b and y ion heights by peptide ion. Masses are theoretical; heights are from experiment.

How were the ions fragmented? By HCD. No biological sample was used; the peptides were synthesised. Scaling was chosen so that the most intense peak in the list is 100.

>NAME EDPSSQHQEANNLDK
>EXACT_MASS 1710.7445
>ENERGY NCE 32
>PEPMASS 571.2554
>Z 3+
Mass;rel_int;ion
147.113;17;y1
245.077;16;b2
262.140;25;y2
375.224;7;y3
466.228;3;y8++
489.267;6;y4
534.757;32;y9++
598.786;4;y10++
603.310;12;y5
642.302;41;y11++
674.347;22;y6
685.818;93;y12++
734.345;100;y13++
791.858;4;y14++
803.389;22;y7
931.448;16;y8
1068.507;10;y9
END

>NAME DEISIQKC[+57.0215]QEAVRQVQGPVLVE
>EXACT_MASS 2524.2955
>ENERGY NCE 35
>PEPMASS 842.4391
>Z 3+
Mass;rel_int;ion
148.060;75;y1
245.077;70;b2
247.129;73;y2
358.161;32;b3
360.213;9;y3
445.193;29;b4
558.277;7;b5
686.336;13;b6
779.388;19;b13++
814.430;6;b7
843.417;100;b14++
892.952;23;b15++
956.981;29;b16++
985.492;72;b17++
1083.552;44;b19++
1084.578;41;y19++
END

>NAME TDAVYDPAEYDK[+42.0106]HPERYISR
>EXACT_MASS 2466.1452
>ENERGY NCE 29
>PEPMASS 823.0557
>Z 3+
Mass;rel_int;ion
175.119;3;y1
217.082;26;b2
288.119;42;b3
387.187;8;b4
614.333;18;y9++
694.399;1;y5
753.378;5;y11++
817.900;4;y12++
853.418;1;y13++
901.945;100;y14++
959.458;20;y15++
1040.990;50;y16++
1090.524;7;y17++
1126.043;7;y18++
END

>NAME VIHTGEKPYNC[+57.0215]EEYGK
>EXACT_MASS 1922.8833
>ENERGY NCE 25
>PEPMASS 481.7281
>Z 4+
Mass;rel_int;ion
147.113;14;y1
184.102;5;y3++
204.134;44;y2
213.160;5;b2
350.219;16;b3
367.198;79;y3
380.533;14;b10+++
383.216;2;b7++
393.160;23;y6++
433.877;7;b11+++
451.266;5;b4
476.891;2;b12+++
496.240;100;y4
513.274;19;b9++
570.296;40;b10++
571.251;26;y14+++
574.259;70;b14+++
580.240;5;y9++
608.946;58;y15+++
625.283;42;y5
637.330;14;b6
650.311;44;b11++
714.832;19;b12++
737.319;9;y12++
765.425;2;b7
779.354;16;b13++
785.313;21;y6
787.843;30;y13++
END

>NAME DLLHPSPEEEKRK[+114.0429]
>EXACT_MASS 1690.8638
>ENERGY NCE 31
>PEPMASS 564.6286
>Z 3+
Mass;rel_int;ion
229.118;14;b2
273.180;3;y3++
337.701;5;y4++
342.202;3;b3
402.222;3;y5++
417.257;2;y2
479.261;17;b4
515.270;37;y7++
545.352;4;y3
558.786;14;y8++
607.312;100;y9++
663.346;3;b6
674.394;5;y4
675.842;28;y10++
732.384;7;y11++
803.437;5;y5
889.441;3;b8
1018.484;2;b9
1029.532;8;y7
1116.564;4;y8
1213.617;4;y9
END

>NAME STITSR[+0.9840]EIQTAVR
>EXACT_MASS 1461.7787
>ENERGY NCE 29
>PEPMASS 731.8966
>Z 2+
Mass;rel_int;ion
175.119;21;y1
189.087;21;b2
274.187;24;y2
302.171;7;b3
345.224;25;y3
403.219;30;b4
446.272;42;y4
530.791;4;y9++
574.331;48;y5
581.315;14;y10++
637.857;12;y11++
647.336;4;b6
687.415;49;y6
816.457;100;y7
973.543;29;y8
1060.575;58;y9
1161.622;59;y10
1274.706;4;y11
END